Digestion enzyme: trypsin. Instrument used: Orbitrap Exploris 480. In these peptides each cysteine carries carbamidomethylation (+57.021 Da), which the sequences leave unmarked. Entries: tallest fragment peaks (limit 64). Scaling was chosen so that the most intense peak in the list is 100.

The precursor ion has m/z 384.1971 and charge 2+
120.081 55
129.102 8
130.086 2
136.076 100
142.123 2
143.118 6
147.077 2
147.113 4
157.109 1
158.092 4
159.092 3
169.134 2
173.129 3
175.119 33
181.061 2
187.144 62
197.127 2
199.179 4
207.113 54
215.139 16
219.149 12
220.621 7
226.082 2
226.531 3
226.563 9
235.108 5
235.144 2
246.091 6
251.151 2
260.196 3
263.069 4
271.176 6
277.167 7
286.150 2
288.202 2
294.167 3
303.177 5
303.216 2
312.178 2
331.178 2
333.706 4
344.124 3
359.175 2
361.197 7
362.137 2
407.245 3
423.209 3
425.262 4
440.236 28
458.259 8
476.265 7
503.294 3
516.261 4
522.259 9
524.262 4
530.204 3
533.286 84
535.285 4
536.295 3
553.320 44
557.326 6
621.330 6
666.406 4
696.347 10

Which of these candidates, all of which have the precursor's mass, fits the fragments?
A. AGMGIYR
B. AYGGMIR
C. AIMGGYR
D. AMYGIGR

Candidate B, AYGGMIR.

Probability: 0.98
Assigned peaks:
- Y immonium, 136.076
- y1-H2O+, 157.109
- y1-NH3+, 158.092
- y1+, 175.119
- a2+, 207.113
- b2+, 235.108
- internal-GGM, 246.091
- y2-NH3+, 271.176
- y2+, 288.202
- internal-GGMI, 359.175
- y4+, 476.265
- y5-NH3+, 516.261
- y5+, 533.286
- y6+, 696.347